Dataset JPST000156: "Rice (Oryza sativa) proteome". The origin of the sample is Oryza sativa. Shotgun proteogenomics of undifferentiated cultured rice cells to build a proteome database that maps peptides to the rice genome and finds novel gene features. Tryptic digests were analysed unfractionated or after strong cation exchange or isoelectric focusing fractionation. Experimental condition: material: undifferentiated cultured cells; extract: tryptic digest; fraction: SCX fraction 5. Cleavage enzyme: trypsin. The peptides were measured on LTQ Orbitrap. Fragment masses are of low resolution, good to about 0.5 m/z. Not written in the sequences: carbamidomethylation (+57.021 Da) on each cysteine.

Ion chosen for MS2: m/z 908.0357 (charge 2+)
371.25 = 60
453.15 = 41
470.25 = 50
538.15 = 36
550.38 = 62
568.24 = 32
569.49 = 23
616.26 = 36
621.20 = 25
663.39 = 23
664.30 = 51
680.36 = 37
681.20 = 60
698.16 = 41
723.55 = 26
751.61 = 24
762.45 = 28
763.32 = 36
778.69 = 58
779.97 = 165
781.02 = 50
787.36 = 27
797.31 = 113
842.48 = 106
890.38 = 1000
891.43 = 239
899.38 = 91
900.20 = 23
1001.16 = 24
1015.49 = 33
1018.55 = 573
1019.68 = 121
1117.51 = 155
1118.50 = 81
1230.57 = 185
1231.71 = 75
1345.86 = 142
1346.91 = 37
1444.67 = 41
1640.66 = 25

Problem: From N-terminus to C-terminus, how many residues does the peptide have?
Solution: Residue count: 16.

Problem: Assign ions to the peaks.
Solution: y8 = 890.38 | y9 +K = 1018.55 | y10 +V = 1117.51 | y11 +L = 1230.57 | y12 +D = 1345.86 | y13 +V = 1444.67 | b3 +NQQ = 371.25 | b4 +V = 470.25 | b6 +DL = 698.16 | b7 +V = 797.31 | b15 = 1640.66 | y10-H2O^2+ = 550.38 | y12-H2O^2+ = 664.30 | b4-NH3 = 453.15 | b5-NH3 = 568.24 | b6-H2O = 680.36 | b6-NH3 = 681.20 | y15-H2O^2+ or y15-NH3^2+ = 842.48 | y8 isotope = 891.43 | y9 isotope = 1019.68 | y10 isotope = 1118.50 | y11 isotope = 1231.71 | y12 isotope = 1346.91

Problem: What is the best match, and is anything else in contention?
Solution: {"NQQVDLVKPGTTVIFR": "99%"}

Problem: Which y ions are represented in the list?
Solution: y8, y9, y10, y11, y12 and y13.